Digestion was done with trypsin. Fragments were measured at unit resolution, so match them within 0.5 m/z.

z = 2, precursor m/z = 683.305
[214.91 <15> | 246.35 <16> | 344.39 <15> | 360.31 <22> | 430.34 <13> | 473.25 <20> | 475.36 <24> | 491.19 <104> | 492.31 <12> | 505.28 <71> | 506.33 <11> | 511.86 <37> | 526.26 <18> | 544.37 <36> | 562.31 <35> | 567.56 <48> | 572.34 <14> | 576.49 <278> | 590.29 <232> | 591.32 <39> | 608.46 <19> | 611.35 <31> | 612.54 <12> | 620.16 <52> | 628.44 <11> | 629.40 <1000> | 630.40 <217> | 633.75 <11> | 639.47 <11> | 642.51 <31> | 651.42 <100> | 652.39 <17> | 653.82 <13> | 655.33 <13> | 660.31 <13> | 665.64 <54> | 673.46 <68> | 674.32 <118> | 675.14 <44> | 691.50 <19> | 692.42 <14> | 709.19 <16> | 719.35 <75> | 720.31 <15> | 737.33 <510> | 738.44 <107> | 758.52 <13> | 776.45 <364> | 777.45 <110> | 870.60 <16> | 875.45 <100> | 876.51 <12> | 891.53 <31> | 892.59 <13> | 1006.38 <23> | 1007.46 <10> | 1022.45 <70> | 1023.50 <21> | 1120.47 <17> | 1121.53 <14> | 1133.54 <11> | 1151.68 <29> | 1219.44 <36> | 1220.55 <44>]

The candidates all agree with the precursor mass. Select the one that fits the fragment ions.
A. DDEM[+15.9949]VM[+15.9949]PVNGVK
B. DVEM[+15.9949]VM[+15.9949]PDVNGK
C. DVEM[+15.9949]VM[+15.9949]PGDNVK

C
Compare the matched b and y ions: 6 for A, 13 for B and 19 for C.

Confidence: 99%
Fragment annotation:
629.40  y6
737.33  b6
776.45  y7
576.49  y10^2
590.29  b5
630.40  y6 M+1
674.32  precursor-18^2
777.45  y7 M+1
738.44  b6 M+1
491.19  b4
875.45  y8
719.35  b6-18
1022.45  y9
591.32  b5 M+1
511.86  y9^2
1219.44  b11
562.31  a5
891.53  b8
611.35  y6-18
1151.68  y10
475.36  y4
1006.38  b9
360.31  y3
1023.50  y9 M+1
1120.47  b10
720.31  b6-18 M+1
1121.53  b10 M+1
892.59  b8 M+1
876.51  y8 M+1
612.54  y6-18 M+1
492.31  b4 M+1
1007.46  b9 M+1